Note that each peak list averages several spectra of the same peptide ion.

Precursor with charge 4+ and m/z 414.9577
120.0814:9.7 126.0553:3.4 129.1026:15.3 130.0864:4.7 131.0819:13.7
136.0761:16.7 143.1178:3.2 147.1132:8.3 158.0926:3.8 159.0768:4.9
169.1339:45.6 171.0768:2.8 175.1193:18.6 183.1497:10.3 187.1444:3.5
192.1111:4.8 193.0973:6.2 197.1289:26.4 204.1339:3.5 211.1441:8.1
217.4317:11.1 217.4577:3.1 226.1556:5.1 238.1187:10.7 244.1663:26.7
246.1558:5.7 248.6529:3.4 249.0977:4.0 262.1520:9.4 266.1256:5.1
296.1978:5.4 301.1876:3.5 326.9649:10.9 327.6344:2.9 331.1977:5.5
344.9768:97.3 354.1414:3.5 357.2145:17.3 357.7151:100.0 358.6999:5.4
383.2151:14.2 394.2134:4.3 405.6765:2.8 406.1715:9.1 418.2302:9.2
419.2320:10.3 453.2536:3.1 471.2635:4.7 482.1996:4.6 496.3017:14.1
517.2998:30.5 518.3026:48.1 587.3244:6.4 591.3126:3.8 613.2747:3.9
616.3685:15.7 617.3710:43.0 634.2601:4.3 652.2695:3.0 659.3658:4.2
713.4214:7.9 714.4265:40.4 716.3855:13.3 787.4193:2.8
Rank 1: SEHQSTLSAGYLHAR
P(correct): 90%
Modifications: none
Explained intensity: 14%
Stretches of unproven order: S1-H3, S5-S8
Assigned peaks:
- immonium Y, 136.0761
- y1-NH3, 158.0926
- y1, 175.1193
- y3^2, 192.1111
- y2, 246.1558
- y4^2, 248.6529
- b3, 354.1414
- y6^2, 358.6999
- y3, 383.2151
- y7^2, 394.2134
- b4, 482.1996
- y4, 496.3017
- b6-H2O, 652.2695
- y5, 659.3658
- y6, 716.3855
- y7, 787.4193

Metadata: The sample originates from Escherichia coli. Fragmentation by HCD.